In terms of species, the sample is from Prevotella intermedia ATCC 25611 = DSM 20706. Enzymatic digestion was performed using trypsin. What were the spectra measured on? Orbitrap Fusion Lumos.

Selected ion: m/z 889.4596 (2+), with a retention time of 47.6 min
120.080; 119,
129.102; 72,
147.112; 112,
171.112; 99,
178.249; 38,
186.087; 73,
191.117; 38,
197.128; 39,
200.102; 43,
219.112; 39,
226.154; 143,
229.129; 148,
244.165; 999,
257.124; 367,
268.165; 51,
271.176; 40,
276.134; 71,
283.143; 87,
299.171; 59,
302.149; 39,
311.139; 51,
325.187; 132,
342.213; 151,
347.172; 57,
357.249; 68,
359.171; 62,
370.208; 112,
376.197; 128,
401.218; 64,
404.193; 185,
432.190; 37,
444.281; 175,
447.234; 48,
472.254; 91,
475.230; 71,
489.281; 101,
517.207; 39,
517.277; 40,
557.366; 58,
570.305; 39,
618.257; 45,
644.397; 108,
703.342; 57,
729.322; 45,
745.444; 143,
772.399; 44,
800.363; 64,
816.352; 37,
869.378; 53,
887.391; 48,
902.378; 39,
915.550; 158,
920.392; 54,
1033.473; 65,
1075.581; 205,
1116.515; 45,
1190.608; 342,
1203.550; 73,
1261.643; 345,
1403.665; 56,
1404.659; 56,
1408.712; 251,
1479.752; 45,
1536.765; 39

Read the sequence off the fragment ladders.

The precursor m/z of 889.4596 at charge 2+ translates to a neutral mass of 1776.905 Da.

Reading the y ions from the C-terminus, with water plus a proton (19.018) as the start:
y1 147.112: +128.094 = K
y2 244.165: +97.053 = P
y3 357.249: +113.084 = L/I
y4 444.281: +87.032 = S
y5 557.366: +113.085 = L/I
y6 644.397: +87.031 = S
y7 745.444: +101.047 = T
y9 915.550: +170.106 = possibly A + V, or G + L/I
y10 1075.581: +160.031 = C(+57.02)
y11 1190.608: +115.027 = D
y12 1261.643: +71.035 = A
y13 1408.712: +147.069 = F
y14 1479.752: +71.040 = A
y15 1536.765: +57.013 = G
From the end of the y ladder to the whole peptide (MH+): 241.15 = possibly L/I + Q

b ladder from the N-terminus, baseline proton = 1.007:
b2 171.112: +170.105 = possibly A + V, or G + L/I
b ion 299.171: +128.059 = possibly Q, or A + G
b ion 370.208: +71.037 = A
b ion 517.277: +147.069 = F
b ion 703.342: +186.065 = possibly W, or A + D, or E + G
b ion 920.392: +217.050 = possibly C(+57.02) + G
b ion 1033.473: +113.081 = L/I

b 171.112 plus y 1536.765 differs from the neutral mass plus two protons by 71.04 = A
b 920.392 plus y 915.550 differs from the neutral mass plus two protons by 57.02 = G

Together the steps give {170.105}AGAFADC(+57.02)GLTSLSLPK, with each open stretch written as its mass. Any L could be I.

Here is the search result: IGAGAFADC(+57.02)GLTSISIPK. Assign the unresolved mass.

IG weighs 170.106, for the gap of 170.105.
Whole peptide: calculated 1776.908 Da, measured 1776.905.

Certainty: 0.99
Fragment annotation: 147.11: y1, 244.17: y2, 357.25: y3, 444.28: y4, 557.37: y5, 644.40: y6, 745.44: y7, 915.55: y9, 1075.58: y10, 1190.61: y11, 1261.64: y12, 1408.71: y13, 1479.75: y14, 1536.77: y15, 171.11: b2, 299.17: b4, 370.21: b5, 517.28: b6, 703.34: b8, 920.39: b10, 1033.47: b11, 129.10: y1-H2O, 226.15: y2-H2O, 570.31: b7-H2O, 902.38: b10-H2O, 1116.52: b12-H2O, 1203.55: b13-H2O, 1403.67: b15-H2O, 271.18: a4, 342.21: a5, 489.28: a6, 186.09: internal GAG, 191.12: internal AF-CO, 200.10: internal AGA, 219.11: internal AF, 257.12: internal GAGA, 276.13: internal GAF, 347.17: internal AGAF, 432.19: internal C(+57.02)GLT, 120.08: imm(F), 1404.66: b15-H2O 13C